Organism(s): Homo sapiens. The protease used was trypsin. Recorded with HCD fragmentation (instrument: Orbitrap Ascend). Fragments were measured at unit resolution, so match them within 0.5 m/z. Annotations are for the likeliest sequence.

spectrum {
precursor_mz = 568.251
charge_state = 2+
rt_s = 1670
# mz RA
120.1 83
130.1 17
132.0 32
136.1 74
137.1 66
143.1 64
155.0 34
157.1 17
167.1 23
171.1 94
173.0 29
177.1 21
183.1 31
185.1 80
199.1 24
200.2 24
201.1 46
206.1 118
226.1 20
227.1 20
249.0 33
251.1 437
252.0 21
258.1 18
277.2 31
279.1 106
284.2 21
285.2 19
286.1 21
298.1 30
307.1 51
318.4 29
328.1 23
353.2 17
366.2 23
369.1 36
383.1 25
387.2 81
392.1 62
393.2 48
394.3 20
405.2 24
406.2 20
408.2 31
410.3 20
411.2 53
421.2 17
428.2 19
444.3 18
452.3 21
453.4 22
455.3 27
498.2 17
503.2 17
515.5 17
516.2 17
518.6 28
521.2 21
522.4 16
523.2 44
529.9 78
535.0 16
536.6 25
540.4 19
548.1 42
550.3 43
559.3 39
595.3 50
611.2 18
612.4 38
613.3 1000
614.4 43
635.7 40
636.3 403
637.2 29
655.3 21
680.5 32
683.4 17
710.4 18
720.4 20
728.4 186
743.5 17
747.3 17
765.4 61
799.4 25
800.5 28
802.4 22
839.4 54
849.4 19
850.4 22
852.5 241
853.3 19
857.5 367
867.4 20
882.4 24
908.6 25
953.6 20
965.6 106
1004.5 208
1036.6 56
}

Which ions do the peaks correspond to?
{"y1": 185.1, "y2": 286.1, "y3": 387.2, "y5": 613.3, "y6": 728.4, "y7": 857.5, "y8": 1004.5, "b2": 279.1, "b3": 408.2, "b4": 523.2, "b7": 850.4, "y1-H2O": 167.1, "y5-H2O": 595.3, "y7-H2O": 839.4, "a2": 251.1, "immonium F": 120.1, "y5 isotope": 614.4}

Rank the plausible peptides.
MFEDPETTR[+10.0083]
How sure: 0.99

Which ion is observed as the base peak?
The m/z 613.3 peak is y5, meaning the last 5 residues (PETTR), charge 1+.